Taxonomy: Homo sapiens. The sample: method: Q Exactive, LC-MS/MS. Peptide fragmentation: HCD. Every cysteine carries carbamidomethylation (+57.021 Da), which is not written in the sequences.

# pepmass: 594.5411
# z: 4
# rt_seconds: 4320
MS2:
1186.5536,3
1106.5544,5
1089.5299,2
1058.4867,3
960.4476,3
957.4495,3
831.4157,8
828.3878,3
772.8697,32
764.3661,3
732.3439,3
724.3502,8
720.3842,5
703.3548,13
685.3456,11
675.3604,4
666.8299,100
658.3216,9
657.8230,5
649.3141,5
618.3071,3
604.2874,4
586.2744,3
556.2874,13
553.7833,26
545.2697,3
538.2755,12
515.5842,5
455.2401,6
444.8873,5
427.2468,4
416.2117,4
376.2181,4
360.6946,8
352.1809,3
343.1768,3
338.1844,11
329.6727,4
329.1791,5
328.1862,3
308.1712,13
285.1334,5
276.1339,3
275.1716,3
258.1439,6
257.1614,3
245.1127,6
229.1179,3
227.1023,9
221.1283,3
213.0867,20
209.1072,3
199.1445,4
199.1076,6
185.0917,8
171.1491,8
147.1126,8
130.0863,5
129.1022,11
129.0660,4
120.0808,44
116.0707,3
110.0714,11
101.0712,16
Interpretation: VAHFTFQPDPEPREYGQTQK (confident)
Modifications: none
Chemical formula: C107H155N29O33
Calculated monoisotopic mass: 2374.1342 Da
Backbone bonds with an ion: 11 of 19
From protein: 2-oxoisovalerate dehydrogenase subunit beta, mitochondrial (BCKDHB, P21953)
Protein positions: 51-70
Measured neutral mass: 2374.135 Da
Residues the ladder does not order: V1-H3, P8-D9, P12-Q17
Fragment assignments: 101.0712 = imm. Q; 110.0714 = imm. H; 120.0808 = imm. F; 129.1022 = y1-H2O; 130.0863 = y1-NH3; 147.1126 = y1; 185.0917 = internal-PD-CO; 199.1076 = internal-PE-CO; 213.0867 = internal-PD; 227.1023 = internal-PE; 257.1614 = y2-H2O; 258.1439 = y2-NH3; 275.1716 = y2; 276.1339 = internal-FQ; 285.1334 = internal-HF; 308.1712 = b3; 343.1768 = b6-H2O^2+; 352.1809 = b6^2+; 376.2181 = y3; 416.2117 = b7^2+; 427.2468 = a4; 444.8873 = y11^3+; 455.2401 = b4; 515.5842 = y13^3+; 538.2755 = b5-H2O; 545.2697 = y9-NH3^2+; 553.7833 = y9^2+; 556.2874 = b5; 618.3071 = y10^2+; 657.8230 = y11-H2O^2+; 658.3216 = y11-NH3^2+; 666.8299 = y11^2+; 675.3604 = a6; 685.3456 = b6-H2O; 703.3548 = b6; 772.8697 = y13^2+; 828.3878 = y14-NH3^2+; 831.4157 = b7; 1089.5299 = y9-NH3; 1106.5544 = y9